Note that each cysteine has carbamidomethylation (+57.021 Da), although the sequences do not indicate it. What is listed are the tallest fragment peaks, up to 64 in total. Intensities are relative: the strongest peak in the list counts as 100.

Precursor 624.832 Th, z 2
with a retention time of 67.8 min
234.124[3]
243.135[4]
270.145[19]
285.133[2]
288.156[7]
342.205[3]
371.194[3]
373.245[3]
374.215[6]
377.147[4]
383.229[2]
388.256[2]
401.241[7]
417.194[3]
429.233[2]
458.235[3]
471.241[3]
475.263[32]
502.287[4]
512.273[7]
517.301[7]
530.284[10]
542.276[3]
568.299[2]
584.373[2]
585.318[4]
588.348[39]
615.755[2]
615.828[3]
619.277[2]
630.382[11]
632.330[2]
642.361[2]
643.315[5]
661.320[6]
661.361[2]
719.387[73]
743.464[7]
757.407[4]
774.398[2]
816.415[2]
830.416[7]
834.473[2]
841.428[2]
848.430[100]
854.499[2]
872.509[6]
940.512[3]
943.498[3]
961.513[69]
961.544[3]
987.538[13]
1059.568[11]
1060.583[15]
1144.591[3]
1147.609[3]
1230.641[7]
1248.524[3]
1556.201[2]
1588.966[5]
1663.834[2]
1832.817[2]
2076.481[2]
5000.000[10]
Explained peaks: 374.22 [y3 +QAR], 475.26 [y4 +T], 588.35 [y5 +I], 719.39 [y6 +M], 848.43 [y7 +E], 961.51 [y8 +L], 1060.58 [y9 +V], 1147.61 [y10 +S], 288.16 [b3 +TSV], 401.24 [b4 +L], 530.28 [b5 +E], 661.32 [b6 +M], 458.24 [y4-NH3], 830.42 [y7-H2O], 943.50 [y8-H2O], 270.15 [b3-H2O], 383.23 [b4-H2O], 512.27 [b5-H2O], 643.32 [b6-H2O], 373.25 [a4], 502.29 [a5], 615.83 [parent-H2O²⁺], 243.14 [int. LE], 342.21 [int. VLE], 429.23 [int. SVLE]
Possible sequences:
1) TSVLEMITQAR: confident
Mods: none; Elemental formula: C52H93N15O18S; Measured neutral mass: 1247.649 Da; Residues the ladder does not order: Q9-R11

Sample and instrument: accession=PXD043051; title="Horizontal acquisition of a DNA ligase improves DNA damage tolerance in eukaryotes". The sample comes from Adineta vaga. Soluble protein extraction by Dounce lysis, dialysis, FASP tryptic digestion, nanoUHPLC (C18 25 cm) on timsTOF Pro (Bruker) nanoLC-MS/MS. Experimental condition: material: whole animal soluble protein extract. For digestion, trypsin was used. MS/MS acquired on timsTOF Pro.